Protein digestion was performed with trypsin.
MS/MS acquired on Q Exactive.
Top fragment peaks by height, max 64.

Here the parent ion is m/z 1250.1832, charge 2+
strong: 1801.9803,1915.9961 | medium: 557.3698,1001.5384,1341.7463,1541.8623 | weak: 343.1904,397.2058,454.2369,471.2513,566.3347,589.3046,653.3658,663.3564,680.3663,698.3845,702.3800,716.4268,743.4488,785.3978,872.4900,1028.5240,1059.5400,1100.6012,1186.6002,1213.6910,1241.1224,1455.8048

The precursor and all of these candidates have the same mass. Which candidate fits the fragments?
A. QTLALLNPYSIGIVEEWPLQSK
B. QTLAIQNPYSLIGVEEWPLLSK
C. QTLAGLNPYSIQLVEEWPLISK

Answer C: QTLAGLNPYSIQLVEEWPLISK. For the b and y ions, the match counts are 0 for A, 5 for B and 10 for C.

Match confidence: secure, 99%
What each peak is: 557.3698: y(5); 743.4488: y(6); 872.4900: y(7); 1001.5384: y(8); 1100.6012: y(9); 1213.6910: y(10); 1341.7463: y(11); 1541.8623: y(13); 1801.9803: y(15); 698.3845: b(7); 397.2058: b(4)-NH3; 454.2369: b(5)-NH3; 566.3347: b(6)-H2O; 589.3046: PYSIQ internal; 702.3800: PYSIQL internal